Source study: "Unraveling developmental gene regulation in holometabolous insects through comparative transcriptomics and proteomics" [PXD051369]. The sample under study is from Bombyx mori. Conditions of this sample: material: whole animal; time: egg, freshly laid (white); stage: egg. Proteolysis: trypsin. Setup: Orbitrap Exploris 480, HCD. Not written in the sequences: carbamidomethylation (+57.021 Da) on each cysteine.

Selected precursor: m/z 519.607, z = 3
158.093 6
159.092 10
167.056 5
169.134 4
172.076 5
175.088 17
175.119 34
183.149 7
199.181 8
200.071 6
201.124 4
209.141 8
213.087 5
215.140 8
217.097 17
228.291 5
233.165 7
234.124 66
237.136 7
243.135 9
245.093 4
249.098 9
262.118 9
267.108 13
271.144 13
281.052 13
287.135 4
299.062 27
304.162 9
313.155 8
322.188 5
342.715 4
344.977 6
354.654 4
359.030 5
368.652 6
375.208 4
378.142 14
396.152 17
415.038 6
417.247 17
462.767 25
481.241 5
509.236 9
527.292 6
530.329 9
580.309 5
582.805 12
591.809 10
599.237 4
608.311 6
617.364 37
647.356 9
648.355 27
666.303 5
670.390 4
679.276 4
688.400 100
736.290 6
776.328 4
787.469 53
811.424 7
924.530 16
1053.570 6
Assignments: 175.119 (y1 +R) | 304.162 (y2 +E) | 417.247 (y3 +L) | 530.329 (y4 +L) | 617.364 (y5 +S) | 688.400 (y6 +A) | 787.469 (y7 +V) | 924.530 (y8 +H) | 462.767 (y8^2) | 1053.570 (y9 +E) | 527.292 (y9^2) | 591.809 (y10^2 +E) | 648.355 (y11^2 +L) | 262.118 (b2 +NF) | 375.208 (b3 +L) | 158.093 (y1-NH3) | 287.135 (y2-NH3) | 670.390 (y6-H2O) | 582.805 (y10-H2O^2) | 245.093 (b2-NH3) | 234.124 (a2) | 201.124 (SL internal) | 209.141 (HV-CO internal) | 215.140 (LE-CO internal) | 237.136 (HV internal) | 243.135 (LE internal) | 249.098 (EH-H2O internal) | 267.108 (EH internal) | 378.142 (EEH-H2O internal) | 396.152 (EEH internal) | 509.236 (LEEH internal)
Sequence: NFLEEHVASLLER
Confidence in the match: almost certain
Calculated mass: 1555.7995 Da
Explained intensity: 69%
Bonds covered: 11 of 12
Residues whose order the peaks leave open: N1-F2